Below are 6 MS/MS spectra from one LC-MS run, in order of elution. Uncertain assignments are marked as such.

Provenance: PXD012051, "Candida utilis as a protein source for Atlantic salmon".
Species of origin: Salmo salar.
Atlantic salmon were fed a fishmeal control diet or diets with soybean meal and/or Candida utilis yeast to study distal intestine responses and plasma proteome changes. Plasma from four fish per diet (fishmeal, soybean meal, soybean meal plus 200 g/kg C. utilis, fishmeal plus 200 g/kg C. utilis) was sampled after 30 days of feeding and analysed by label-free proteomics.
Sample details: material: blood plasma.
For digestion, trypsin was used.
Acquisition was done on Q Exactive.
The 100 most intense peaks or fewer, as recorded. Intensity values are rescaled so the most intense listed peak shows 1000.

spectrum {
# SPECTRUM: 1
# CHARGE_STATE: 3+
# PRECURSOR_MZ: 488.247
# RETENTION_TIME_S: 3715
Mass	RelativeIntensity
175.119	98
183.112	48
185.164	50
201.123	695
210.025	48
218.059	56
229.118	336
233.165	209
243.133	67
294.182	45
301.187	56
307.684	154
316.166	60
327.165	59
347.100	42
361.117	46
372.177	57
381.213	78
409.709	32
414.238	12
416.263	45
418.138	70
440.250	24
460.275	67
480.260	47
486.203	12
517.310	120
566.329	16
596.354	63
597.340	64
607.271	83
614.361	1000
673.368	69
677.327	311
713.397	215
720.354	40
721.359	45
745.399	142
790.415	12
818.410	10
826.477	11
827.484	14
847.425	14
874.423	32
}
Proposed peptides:
* IEEVSGGLGC(+57.02)EALK with an M+1 precursor: 90%
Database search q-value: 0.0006 | Measured neutral mass: 1461.719 Da (M+1 peak)
Marked peaks: b2 (243.133), b3 (372.177), y4 (460.275), y6 (677.327), y7 (790.415), y8 (847.425)

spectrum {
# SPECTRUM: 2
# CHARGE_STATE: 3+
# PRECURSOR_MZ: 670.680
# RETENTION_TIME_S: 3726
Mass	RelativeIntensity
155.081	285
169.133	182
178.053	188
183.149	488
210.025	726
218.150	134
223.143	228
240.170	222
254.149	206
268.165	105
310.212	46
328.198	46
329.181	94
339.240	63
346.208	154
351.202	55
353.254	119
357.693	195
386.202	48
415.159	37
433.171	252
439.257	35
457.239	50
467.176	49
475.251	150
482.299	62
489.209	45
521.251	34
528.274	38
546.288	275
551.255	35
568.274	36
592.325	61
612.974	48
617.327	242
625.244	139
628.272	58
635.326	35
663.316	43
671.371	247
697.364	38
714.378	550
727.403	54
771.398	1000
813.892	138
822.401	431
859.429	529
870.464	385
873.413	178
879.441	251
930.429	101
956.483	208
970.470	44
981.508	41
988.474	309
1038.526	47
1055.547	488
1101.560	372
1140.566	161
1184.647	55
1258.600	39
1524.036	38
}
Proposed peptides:
* VGPLTN(-17.03)DFKGQVGPAAEQAK: 70%
Measured neutral mass: 2009.018 Da
Marked peaks: internal GP (155.081), y2 (218.150), b3 (254.149), internal GPL (268.165), y3-H2O (328.198), y3-NH3 (329.181), y3 (346.208), y7++ (357.693), y8++ (386.202), y4-H2O (457.239), y4 (475.251), y11++ (528.274), y5 (546.288), internal PAAEQA (568.274), y12++ (592.325), y6 (617.327), b14++ (697.364), y7 (714.378), y8 (771.398), y16-NH3++ (813.892), y16++ (822.401), y9 (870.464), y10-NH3 (981.508), y11-NH3 (1038.526), y11 (1055.547), b11 (1140.566)

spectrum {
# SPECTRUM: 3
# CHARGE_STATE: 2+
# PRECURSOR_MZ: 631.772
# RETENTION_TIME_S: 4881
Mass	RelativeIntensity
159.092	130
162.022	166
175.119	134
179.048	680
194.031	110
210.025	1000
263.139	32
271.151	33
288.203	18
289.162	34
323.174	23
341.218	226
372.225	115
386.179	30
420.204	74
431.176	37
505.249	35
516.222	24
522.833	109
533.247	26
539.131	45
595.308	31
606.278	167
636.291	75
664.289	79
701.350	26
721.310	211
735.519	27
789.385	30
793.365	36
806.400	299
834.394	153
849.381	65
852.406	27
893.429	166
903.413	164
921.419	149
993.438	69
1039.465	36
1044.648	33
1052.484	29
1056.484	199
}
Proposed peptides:
* NRDFMGLSYC(+57.02): 99%
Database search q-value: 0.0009 | Measured neutral mass: 1261.529 Da
Marked peaks: y1 (179.048), b2 (271.151), b3 (386.179), a4 (505.249), b4-NH3 (516.222), b4 (533.247), a5 (636.291), b5 (664.289), b6 (721.310), a7 (806.400), b7 (834.394), a8 (893.429), b8-H2O (903.413), b8 (921.419)

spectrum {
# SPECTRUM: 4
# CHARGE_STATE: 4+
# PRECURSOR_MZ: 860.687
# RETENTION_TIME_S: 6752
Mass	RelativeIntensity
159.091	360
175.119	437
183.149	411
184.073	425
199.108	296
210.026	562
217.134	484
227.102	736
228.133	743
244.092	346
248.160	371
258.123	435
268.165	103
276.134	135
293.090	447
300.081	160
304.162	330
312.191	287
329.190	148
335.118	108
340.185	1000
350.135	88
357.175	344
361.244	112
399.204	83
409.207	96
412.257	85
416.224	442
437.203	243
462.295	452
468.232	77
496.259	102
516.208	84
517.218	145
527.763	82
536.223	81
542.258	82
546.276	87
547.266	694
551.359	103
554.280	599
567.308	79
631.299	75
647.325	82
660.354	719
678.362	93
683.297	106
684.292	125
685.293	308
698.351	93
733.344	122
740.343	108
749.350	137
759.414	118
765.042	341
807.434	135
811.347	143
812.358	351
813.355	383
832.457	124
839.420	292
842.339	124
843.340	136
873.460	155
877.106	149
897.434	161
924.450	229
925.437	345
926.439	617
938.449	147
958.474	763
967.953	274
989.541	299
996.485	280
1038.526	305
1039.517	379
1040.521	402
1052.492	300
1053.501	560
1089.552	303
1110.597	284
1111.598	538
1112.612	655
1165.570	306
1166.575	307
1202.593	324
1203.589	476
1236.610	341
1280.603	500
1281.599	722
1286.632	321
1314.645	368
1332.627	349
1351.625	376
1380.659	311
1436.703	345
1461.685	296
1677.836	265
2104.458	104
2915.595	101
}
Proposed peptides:
* LNEPLPFGPSVSHLC(+57.02)LPTKDFSENVLMSPGR with an M+1 precursor: 99%
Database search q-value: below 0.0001 | Measured neutral mass: 3438.719 Da (M+1 peak)
Marked peaks: y1 (175.119), b2 (228.133), internal LPT (312.191), y3 (329.190), internal EPL (340.185), internal DFS (350.135), b3 (357.175), y4-NH3 (399.204), y4 (416.224), b4-NH3 (437.203), y5 (547.266), b5 (567.308), y6 (660.354), y7 (759.414), y15++ (839.420), y8 (873.460), y10 (1089.552), b21-H2O++ (1166.575), y11 (1236.610), y24++ (1314.645), y12 (1351.625), y26++ (1436.703), y15 (1677.836)

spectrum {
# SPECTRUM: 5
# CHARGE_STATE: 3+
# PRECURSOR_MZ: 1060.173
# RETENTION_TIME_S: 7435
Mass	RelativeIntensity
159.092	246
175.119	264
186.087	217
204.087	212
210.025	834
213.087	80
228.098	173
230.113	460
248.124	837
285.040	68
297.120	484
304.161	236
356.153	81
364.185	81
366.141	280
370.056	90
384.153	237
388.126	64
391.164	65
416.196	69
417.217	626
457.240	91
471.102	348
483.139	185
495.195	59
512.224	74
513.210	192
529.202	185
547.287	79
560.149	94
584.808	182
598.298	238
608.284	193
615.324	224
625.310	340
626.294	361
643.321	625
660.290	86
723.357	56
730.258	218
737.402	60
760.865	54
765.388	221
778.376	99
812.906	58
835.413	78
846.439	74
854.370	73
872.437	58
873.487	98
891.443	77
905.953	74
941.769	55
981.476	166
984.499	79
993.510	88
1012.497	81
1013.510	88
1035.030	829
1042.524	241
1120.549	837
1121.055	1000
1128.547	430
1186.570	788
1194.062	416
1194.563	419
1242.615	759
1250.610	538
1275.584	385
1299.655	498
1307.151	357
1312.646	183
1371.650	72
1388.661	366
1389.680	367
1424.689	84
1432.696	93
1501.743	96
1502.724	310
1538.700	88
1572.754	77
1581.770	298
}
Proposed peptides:
* EGQSYLLM(+15.99)GDTANLIQSGDRFEYVLGER with an M+1 precursor: 90%
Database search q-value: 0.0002 | Measured neutral mass: 3177.497 Da (M+1 peak)
Marked peaks: y1 (175.119), b3-H2O (297.120), y2 (304.161), internal SYL (364.185), b4-H2O (384.153), y4-NH3 (457.240), y9++ (584.808), y13++ (778.376), y20++ (1120.549), y20++ isotope (1121.055), y21++ (1194.062), y21++ isotope (1194.563), y22++ (1250.610), y23++ (1307.151)

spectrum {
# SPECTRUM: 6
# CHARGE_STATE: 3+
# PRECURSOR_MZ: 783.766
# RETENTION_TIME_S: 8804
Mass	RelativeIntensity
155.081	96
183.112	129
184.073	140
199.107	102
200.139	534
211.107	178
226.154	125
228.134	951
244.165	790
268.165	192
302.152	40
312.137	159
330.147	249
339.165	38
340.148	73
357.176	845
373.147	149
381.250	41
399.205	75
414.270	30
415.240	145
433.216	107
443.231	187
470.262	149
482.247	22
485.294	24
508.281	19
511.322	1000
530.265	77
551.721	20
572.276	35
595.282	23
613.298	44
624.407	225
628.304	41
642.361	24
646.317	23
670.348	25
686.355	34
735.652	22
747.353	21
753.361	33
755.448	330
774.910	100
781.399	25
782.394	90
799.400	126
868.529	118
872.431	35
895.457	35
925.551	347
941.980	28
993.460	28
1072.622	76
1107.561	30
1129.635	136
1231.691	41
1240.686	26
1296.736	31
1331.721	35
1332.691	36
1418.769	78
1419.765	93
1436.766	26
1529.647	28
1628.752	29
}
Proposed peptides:
* NLEIPTM(+15.99)ISTTGFGIMLPGLPK with an M+3 precursor: 85%
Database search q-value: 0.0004 | Measured neutral mass: 2348.276 Da (M+3 peak)
Marked peaks: internal PG (155.081), internal PT (199.107), a2 (200.139), b2-NH3 (211.107), y2-H2O (226.154), b2 (228.134), y2 (244.165), internal LPG (268.165), internal GIM (302.152), b3-H2O (339.165), b3-NH3 (340.148), b3 (357.176), internal LPGL (381.250), internal MLPG (399.205), y4 (414.270), internal GIML (415.240), b4 (470.262), y5 (511.322), y6 (624.407), y7 (755.448), y8 (868.529), y9 (925.551), y10 (1072.622), y11 (1129.635), y14 (1418.769), y14 isotope (1419.765)